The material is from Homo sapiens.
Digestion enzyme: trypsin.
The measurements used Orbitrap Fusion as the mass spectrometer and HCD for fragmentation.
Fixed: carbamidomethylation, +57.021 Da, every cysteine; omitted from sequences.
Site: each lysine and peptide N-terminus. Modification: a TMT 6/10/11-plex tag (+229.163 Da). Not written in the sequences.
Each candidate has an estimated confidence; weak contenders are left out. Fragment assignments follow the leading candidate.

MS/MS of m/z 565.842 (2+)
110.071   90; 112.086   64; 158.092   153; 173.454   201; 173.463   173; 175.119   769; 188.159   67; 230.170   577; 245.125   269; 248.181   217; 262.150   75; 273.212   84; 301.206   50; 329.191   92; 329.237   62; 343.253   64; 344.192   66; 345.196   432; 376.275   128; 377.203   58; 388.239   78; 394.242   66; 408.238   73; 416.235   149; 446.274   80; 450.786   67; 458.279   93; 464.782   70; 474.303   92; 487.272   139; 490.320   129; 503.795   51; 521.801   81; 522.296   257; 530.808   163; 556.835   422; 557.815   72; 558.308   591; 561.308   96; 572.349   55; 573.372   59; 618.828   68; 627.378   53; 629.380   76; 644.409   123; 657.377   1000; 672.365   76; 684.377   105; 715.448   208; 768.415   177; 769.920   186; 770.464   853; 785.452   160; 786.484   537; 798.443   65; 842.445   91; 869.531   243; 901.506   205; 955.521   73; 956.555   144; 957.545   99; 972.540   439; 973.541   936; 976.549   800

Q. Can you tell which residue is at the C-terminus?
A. Arginine, symbol R.

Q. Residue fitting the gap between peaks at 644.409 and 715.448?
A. They sit 71.039 apart, and that matches alanine (A) (residue mass 71.037).

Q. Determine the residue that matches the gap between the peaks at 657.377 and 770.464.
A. Between the peaks lies a gap of 113.087, matching leucine or isoleucine (L/I), for which the residue mass is 113.084.

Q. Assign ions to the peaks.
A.
* 175.12 = y1 +R
* 262.15 = y2 +S
* 474.30 = y4 +LV
* 573.37 = y5 +V
* 644.41 = y6 +A
* 715.45 = y7 +A
* 786.48 = y8 +A
* 345.20 = b1 +D
* 416.24 = b2 +A
* 487.27 = b3 +A
* 558.31 = b4 +A
* 657.38 = b5 +V
* 770.46 = b6 +L
* 869.53 = b7 +V
* 956.56 = b8 +S
* 158.09 = y1-NH3
* 245.13 = y2-NH3
* 344.19 = y3-NH3
* 627.38 = y6-NH3
* 388.24 = a2
* 629.38 = a5
* 556.84 = prec-H2O^2
* 112.09 = immonium R-NH3
* 230.17 = tag ion

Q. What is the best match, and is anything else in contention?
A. DAAAVLVSR (99%)
Looks chimeric with: DLPESALR, charge 2, m/z 565.32; its peaks: y4 446.27, b2 458.28, y6 672.37, b4 684.38, y7 785.45, b6 842.45